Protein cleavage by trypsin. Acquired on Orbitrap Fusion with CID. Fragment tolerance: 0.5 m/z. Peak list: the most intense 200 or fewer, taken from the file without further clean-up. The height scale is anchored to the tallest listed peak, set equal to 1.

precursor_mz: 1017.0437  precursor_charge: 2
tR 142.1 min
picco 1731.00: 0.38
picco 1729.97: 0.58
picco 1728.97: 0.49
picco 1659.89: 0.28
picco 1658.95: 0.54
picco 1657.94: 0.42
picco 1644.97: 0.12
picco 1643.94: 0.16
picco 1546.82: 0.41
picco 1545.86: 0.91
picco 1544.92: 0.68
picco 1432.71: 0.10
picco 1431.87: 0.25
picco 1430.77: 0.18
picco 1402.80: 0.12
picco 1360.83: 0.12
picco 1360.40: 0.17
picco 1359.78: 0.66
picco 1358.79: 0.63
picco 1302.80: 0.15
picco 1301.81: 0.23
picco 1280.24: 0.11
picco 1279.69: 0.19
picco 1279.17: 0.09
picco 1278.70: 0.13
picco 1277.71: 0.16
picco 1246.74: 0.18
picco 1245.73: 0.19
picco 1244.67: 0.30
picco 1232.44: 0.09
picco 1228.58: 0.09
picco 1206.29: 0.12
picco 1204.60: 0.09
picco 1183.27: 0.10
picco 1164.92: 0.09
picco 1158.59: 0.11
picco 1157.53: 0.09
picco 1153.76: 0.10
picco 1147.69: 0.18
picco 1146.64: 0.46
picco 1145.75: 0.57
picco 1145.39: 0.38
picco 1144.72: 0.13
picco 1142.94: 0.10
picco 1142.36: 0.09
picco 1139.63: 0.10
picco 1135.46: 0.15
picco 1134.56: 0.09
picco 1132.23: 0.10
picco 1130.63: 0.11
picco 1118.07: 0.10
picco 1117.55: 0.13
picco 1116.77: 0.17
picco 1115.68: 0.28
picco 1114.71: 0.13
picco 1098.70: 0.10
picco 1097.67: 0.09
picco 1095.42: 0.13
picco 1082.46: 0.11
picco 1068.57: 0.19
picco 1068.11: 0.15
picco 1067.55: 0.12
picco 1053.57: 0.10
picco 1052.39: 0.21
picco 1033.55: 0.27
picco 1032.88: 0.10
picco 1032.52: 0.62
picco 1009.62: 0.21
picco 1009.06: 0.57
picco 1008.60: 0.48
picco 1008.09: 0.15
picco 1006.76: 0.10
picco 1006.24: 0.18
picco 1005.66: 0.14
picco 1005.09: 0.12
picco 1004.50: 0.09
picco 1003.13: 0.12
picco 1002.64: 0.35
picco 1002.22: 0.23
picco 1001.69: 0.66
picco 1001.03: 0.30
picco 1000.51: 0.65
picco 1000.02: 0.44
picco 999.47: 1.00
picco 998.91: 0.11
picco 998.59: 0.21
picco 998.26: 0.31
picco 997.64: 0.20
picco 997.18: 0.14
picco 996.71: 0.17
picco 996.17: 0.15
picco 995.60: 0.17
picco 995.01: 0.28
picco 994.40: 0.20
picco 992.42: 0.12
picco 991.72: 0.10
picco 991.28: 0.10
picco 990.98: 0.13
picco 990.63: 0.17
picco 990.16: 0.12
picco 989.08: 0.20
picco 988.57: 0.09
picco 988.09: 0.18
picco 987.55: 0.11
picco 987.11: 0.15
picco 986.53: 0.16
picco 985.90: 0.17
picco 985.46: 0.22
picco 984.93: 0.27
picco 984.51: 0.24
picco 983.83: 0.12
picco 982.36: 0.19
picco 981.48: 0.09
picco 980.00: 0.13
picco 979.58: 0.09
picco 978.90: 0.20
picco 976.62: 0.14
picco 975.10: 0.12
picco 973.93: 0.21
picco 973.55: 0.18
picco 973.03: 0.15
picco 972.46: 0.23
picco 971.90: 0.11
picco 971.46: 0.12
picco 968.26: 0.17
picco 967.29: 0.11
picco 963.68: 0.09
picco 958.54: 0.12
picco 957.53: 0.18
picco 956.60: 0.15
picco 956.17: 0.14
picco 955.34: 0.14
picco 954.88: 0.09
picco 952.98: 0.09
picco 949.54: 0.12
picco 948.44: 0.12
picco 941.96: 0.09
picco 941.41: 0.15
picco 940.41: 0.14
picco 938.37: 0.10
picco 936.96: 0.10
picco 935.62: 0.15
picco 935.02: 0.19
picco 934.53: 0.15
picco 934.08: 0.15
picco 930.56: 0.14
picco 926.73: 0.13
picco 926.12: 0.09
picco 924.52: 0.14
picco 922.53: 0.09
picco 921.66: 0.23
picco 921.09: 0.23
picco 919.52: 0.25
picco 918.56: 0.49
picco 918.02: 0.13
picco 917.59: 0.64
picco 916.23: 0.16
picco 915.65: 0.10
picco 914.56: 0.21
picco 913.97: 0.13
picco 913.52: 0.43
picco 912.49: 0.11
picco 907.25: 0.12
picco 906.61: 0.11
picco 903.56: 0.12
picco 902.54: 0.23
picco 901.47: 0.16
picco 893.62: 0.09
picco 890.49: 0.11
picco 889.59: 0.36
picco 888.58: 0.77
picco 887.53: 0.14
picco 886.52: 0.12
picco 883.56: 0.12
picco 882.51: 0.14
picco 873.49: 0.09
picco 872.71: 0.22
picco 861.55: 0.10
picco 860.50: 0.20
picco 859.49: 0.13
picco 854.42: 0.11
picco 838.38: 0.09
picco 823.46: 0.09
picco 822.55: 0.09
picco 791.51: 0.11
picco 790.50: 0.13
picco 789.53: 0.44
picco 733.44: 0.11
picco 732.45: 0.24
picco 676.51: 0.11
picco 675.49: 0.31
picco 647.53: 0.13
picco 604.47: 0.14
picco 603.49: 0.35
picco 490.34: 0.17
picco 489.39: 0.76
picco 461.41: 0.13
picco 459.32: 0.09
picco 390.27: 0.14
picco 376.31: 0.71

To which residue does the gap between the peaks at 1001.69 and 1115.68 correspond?
Difference 113.99, in line with asparagine (N) (residue mass 114.04).

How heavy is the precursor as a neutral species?
The m/z less the proton mass (1.00728), all multiplied by 2, is 2032.073 Da.

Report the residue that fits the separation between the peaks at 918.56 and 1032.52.
The residue mass of asparagine (N) is 114.04, which matches the gap of 113.96.

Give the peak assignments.
390.27 = y3, 603.49 = y5, 732.45 = y6, 918.56 = y7, 1032.52 = y8, 1145.75 = y9, 1244.67 = y10, 1358.79 = y11, 1657.94 = y13, 376.31 = b1, 675.49 = b3, 789.53 = b4, 888.58 = b5, 1001.69 = b6, 1115.68 = b7, 1301.81 = b8, 1430.77 = b9, 1643.94 = b11, 1098.70 = b7-NH3, 461.41 = a2, 647.53 = a3, 489.39 = y4 or b2, 1544.92 = y12 or b10, 1008.09 = precursor-H2O++, 604.47 = y5 iso1, 676.51 = b3 iso1, 733.44 = y6 iso1, 790.50 = b4 iso1, 889.59 = b5 iso1, 919.52 = y7 iso1, 1116.77 = b7 iso1, 1146.64 = y9 iso1, 1245.73 = y10 iso1, 1302.80 = b8 iso1, 1359.78 = y11 iso1, 1644.97 = b11 iso1

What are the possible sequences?
(itraq8)-AIWNVINWENVSQR, 0.99

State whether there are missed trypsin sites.
Zero.

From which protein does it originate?
Superoxide dismutase [Mn], mitochondrial (Sod2, P07895), residues 203 to 216.